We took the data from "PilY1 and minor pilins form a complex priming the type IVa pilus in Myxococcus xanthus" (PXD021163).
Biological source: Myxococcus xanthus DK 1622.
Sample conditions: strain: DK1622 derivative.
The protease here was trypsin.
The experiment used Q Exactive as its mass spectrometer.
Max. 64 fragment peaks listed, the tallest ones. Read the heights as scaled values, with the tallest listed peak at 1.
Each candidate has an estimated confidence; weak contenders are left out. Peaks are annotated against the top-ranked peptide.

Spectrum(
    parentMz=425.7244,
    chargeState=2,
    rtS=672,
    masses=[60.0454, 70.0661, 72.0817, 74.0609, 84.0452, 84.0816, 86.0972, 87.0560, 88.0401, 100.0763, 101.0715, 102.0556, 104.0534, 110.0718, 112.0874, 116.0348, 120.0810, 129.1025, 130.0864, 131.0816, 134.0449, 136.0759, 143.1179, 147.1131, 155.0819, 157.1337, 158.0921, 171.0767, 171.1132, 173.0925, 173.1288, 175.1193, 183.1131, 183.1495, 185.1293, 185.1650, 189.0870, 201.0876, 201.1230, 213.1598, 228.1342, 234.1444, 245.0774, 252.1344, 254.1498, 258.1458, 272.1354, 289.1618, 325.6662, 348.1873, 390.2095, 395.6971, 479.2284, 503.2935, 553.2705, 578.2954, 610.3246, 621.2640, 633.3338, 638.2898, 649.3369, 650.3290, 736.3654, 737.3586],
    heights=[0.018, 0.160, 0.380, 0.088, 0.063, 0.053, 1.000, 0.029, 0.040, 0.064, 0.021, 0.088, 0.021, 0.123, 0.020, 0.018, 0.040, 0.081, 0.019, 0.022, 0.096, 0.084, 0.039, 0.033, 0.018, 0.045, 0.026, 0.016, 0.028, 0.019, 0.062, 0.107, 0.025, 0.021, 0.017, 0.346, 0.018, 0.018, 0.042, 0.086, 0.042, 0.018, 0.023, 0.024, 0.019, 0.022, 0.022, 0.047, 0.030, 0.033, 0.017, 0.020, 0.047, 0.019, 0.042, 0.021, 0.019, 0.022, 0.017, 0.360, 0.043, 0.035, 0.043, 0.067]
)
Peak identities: {"175.1193": "y1 +R", "289.1618": "y2 +N", "638.2898": "y5 +GYE", "737.3586": "y6 +V", "213.1598": "b2 +LV", "158.0921": "y1-NH3", "272.1354": "y2-NH3", "621.2640": "y5-NH3", "185.1650": "a2", "72.0817": "immonium V", "84.0452": "immonium E-H2O", "86.0972": "immonium L/I", "87.0560": "immonium N", "102.0556": "immonium E", "112.0874": "immonium R-NH3", "136.0759": "immonium Y"}
Top candidate: LVGYENR
Match confidence: probable
Molecular formula: C37H59N11O12
Calculated mass: 849.4345 Da
Precursor mass error: -0.3 ppm
Protein match: von Willebrand factor type A domain protein (MXAN_3574, Q1D6F9)
Organism: Myxococcus xanthus
Stretches of unproven order: G3-E5